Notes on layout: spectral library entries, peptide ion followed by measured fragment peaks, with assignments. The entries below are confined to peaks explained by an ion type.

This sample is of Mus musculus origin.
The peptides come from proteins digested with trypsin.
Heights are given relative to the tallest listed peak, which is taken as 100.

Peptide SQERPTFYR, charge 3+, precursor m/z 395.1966
```text
120.080 <3> = F immonium
136.074 <3> = Y immonium
158.090 <1> = y1-NH3
175.117 <6> = y1
199.071 <2> = b2-NH3
216.097 <5> = b2
286.148 <2> = internal ER
321.152 <2> = y2-NH3
338.177 <6> = y2
342.175 <5> = y5^2
389.521 <1> = precursor-NH3^3
411.714 <2> = y6-NH3^2
420.227 <15> = y6^2
475.741 <9> = y7-H2O^2
484.746 <97> = y7^2
501.236 <1> = b4
540.261 <100> = y8-NH3^2
548.774 <35> = y8^2
586.293 <4> = y4
683.346 <16> = y5
```
Assignment confidence: near certain

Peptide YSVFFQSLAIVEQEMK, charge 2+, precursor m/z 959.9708
```text
101.070 <15> = Q immonium
120.079 <70> = F immonium
129.100 <17> = y1-H2O
136.073 <59> = Y immonium
185.128 <16> = internal LA
223.105 <25> = a2
233.091 <23> = b2-H2O
247.141 <14> = internal VF
251.101 <45> = b2
267.144 <18> = internal FF-CO
295.142 <23> = internal FF
332.156 <100> = b3-H2O
334.172 <15> = internal SVF
350.163 <29> = b3
385.237 <14> = internal SLAI
387.144 <21> = internal EQE
389.175 <24> = y3-H2O
518.234 <19> = y4-NH3
535.250 <26> = y4
664.289 <63> = y5
763.357 <56> = y6
876.436 <49> = y7
947.481 <59> = y8
1147.590 <54> = y10
1258.618 <22> = y11-NH3
1422.705 <36> = y12
1569.750 <17> = y13
```
Assignment confidence: near certain

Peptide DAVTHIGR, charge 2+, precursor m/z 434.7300
```text
110.070 <12> = H immonium
112.086 <2> = R-NH3 immonium
143.116 <4> = internal AV-CO
159.074 <31> = a2
171.111 <2> = internal AV
173.126 <2> = internal VT-CO
175.117 <11> = y1
187.069 <34> = b2
201.121 <3> = internal VT
211.117 <2> = internal TH-CO
215.113 <2> = y2-NH3
221.101 <1> = internal TH-H2O
223.154 <3> = internal HI-CO
232.139 <16> = y2
239.112 <14> = internal TH
241.643 <27> = y4^2
251.148 <4> = internal HI
258.143 <1> = a3
283.161 <3> = y5-H2O^2
286.137 <7> = b3
292.167 <28> = y5^2
320.168 <1> = internal VTH-H2O
328.194 <2> = y3-NH3
332.691 <2> = y6-H2O^2
338.177 <4> = internal VTH
341.699 <11> = y6^2
345.220 <31> = y3
352.194 <6> = internal THI
368.210 <2> = y7-H2O^2
377.217 <5> = y7^2
387.182 <2> = b4
425.726 <2> = precursor-H2O^2
465.253 <4> = y4-NH3
482.279 <46> = y4
496.248 <1> = a5
506.232 <1> = b5-H2O
524.239 <1> = b5
565.312 <7> = y5-H2O
566.297 <4> = y5-NH3
583.325 <100> = y5
664.377 <2> = y6-H2O
682.393 <29> = y6
753.427 <2> = y7
```
Assignment confidence: near certain